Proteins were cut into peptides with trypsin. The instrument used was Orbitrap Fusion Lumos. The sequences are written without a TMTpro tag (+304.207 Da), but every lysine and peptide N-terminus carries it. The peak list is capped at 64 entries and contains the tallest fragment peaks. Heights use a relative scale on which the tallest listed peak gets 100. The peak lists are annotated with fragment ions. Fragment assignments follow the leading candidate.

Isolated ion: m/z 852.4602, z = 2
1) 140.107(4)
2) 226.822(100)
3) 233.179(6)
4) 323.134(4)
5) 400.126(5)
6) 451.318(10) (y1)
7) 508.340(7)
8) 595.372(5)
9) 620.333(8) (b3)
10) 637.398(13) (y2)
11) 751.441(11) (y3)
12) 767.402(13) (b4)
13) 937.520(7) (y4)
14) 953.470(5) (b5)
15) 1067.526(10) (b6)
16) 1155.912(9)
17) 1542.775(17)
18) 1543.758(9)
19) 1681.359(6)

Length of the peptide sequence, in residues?
It contains 8 residues.

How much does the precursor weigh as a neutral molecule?
The expression (m/z − 1.00728) × 2 evaluates to 1702.906 Da.

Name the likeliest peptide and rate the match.
SNNFWNWK
Match probability: 0.99
Could also be: -

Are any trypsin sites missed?
None.

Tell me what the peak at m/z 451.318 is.
The signal at m/z 451.318 is annotated y1: the last residue (K), charge 1+.

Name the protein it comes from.
Serine aminopeptidase S33 domain-containing protein (Bd0878, Q6MPH6), residues 365 to 372.

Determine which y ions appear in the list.
y1, y2, y3 and y4.